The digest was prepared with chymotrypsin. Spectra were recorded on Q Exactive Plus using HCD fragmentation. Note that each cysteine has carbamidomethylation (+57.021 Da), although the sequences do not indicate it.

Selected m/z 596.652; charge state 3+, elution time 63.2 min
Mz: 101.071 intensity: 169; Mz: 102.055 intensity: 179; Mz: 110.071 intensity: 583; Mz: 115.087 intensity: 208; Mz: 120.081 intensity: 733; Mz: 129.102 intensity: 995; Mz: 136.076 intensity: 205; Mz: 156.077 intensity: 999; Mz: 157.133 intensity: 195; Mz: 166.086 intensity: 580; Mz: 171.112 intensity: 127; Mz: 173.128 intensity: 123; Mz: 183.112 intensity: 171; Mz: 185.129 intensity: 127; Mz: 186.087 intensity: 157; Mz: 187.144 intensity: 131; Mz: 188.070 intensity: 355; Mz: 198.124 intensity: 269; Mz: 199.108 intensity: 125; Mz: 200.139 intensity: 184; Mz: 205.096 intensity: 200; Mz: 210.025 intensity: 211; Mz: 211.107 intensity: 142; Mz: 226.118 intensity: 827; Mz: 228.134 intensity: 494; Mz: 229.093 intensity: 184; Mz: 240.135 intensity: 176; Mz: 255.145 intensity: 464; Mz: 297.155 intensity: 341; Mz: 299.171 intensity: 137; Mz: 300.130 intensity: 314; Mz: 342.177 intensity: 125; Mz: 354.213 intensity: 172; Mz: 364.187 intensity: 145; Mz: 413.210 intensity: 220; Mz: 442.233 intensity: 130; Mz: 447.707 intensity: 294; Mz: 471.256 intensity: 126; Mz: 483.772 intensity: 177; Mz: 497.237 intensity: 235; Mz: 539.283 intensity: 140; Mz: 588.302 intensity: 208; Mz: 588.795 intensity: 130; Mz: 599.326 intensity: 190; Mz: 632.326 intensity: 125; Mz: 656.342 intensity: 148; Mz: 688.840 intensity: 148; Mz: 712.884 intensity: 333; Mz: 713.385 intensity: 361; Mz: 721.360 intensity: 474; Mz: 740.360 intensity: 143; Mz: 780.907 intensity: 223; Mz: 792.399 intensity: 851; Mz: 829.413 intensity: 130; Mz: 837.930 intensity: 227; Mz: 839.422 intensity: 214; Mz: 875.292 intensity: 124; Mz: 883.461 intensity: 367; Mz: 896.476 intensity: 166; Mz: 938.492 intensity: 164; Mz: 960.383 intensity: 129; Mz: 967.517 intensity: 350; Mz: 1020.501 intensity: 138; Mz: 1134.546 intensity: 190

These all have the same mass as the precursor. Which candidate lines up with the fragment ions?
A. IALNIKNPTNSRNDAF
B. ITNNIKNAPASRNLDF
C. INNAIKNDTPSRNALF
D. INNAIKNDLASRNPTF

D.

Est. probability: 0.99
What each peak is:
166.086  y1
364.187  y3
721.360  y6
792.399  y7
1020.501  y9
1134.546  y10
780.907  y14^2
837.930  y15^2
228.134  b2
342.177  b3
413.210  b4
883.461  b8
442.233  b8^2
712.884  b13^2
829.413  y15-NH3^2
211.107  b2-NH3
200.139  a2
299.171  internal-NAI
300.130  internal-NNA
471.256  internal-IKND
120.081  F immonium
713.385  b13^2 iso1